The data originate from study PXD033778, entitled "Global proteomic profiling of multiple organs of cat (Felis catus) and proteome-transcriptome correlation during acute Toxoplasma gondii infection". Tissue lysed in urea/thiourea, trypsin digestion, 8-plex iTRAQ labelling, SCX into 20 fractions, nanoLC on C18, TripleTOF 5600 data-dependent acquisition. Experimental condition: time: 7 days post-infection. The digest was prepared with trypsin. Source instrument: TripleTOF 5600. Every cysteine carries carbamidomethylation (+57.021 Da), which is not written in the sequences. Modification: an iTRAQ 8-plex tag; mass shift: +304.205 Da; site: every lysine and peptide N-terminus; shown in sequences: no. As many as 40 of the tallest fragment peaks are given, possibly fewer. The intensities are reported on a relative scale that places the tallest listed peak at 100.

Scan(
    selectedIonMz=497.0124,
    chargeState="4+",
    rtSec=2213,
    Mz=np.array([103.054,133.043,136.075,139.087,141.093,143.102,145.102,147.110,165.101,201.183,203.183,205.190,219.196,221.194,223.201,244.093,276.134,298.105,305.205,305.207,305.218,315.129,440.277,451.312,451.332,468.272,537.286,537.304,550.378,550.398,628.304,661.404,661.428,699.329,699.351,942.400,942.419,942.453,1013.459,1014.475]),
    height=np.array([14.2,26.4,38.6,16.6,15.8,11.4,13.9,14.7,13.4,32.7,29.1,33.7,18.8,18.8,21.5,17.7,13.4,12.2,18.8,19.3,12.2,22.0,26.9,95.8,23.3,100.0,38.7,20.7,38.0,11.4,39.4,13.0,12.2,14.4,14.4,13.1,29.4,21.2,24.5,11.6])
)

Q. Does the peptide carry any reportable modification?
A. No.

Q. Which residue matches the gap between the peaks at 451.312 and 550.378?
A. The distance between the peaks is 99.066, which fits the residue mass of valine (V), 99.068.

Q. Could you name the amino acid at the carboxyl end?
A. Residue: lysine (K).

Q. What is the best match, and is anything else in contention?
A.
- YCAQDAFFQVK | 99%

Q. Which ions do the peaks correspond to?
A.
133.04: C(cam) immonium
136.08: Y immonium
244.09: internal QD
276.13: internal FQ
315.13: internal AQD
440.28: a1+
451.31: y1+
468.27: b1+
550.38: y2+
628.30: b2+
661.40: y3-NH3+
699.35: b3+
942.42: b5+
1013.46: b6+

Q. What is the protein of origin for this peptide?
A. Enoyl-CoA hydratase 1 (ECH1, A0ABI8AAK7), residues 178 to 188.